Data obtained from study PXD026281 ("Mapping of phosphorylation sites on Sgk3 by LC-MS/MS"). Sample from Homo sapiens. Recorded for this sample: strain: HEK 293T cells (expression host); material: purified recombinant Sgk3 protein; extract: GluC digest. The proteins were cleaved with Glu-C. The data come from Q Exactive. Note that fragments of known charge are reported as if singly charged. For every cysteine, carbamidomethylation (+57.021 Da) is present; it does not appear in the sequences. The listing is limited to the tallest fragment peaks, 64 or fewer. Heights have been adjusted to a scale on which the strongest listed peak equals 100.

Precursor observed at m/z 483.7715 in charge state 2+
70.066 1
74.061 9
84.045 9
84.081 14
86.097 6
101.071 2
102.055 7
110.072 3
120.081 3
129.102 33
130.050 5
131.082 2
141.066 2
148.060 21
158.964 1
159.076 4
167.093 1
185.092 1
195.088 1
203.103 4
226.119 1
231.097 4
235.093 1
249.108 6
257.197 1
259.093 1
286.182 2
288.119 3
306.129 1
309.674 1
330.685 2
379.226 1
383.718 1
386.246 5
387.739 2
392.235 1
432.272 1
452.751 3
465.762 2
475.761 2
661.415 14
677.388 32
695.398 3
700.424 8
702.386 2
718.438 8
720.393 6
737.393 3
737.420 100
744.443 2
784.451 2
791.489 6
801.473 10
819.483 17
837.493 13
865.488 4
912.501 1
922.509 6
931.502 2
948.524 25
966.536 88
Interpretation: TKRFKGTE - 0.99
Modifications: none | Calculated mass: 965.5294 Da | Precursor error: -1.0 ppm | Bonds covered: 5 of 7 | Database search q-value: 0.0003 | Protein's organism: Homo sapiens | Order not shown by the fragments: R3-K5
Matched peaks:
parent 966.536
y1 148.060
b7 819.483
b5 661.415
immonium K-NH3 84.081
b7-H2O 801.473
a1 74.061
immonium E-H2O 84.045
b6-H2O 700.424
b6 718.438
immonium E 102.055
a7 791.489
y2 249.108
y1-H2O 130.050
y2-H2O 231.097
y7 865.488
y3-H2O 288.119
immonium F 120.081
y6 737.393
KRF internal 432.272
y3 306.129